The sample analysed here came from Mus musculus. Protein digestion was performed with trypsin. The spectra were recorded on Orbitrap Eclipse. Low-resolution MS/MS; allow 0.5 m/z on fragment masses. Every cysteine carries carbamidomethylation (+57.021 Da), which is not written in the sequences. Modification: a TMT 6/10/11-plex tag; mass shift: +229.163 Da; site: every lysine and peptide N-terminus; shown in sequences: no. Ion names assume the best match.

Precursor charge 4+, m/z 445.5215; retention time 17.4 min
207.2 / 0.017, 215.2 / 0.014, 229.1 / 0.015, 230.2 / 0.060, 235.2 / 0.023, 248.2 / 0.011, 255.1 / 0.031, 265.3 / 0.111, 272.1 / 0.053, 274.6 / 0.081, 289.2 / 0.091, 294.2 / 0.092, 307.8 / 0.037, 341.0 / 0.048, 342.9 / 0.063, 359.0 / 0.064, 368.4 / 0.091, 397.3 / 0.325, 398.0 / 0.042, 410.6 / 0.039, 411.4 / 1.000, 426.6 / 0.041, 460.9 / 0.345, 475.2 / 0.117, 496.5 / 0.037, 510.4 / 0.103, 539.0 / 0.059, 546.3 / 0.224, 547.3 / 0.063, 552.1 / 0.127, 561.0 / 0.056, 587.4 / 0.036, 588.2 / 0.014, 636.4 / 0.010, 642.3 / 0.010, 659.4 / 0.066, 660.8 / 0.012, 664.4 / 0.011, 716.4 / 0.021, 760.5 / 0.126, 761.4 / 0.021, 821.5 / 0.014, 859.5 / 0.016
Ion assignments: 289.2 y2 +NR | 475.2 y4 +GE | 546.3 y5 +A | 659.4 y6 +I | 760.5 y7 +T | 859.5 y8 +V | 587.4 b1 +K | 294.2 b1^2 | 342.9 b2^2 +P | 821.5 b3 +H | 411.4 b3^2 | 460.9 b4^2 +V | 510.4 b5^2 +V | 561.0 b6^2 +T | 272.1 y2-NH3 | 552.1 b6-H2O^2 | 547.3 y5 isotope | 588.2 b1 isotope | 761.4 y7 isotope
Suggested sequence: KPHVVTIAGENR (very strong)
Mods: only the fixed ones
Chemical formula: C73[13C]8H137N21[15N]2O21
Bond coverage: 9 of 11
Protein match: Transcription elongation factor SPT6 (Supt6h, Q62383)
Residues: 844-855
Measured neutral mass: 1778.057 Da
Order not shown by the fragments: G9-E10, N11-R12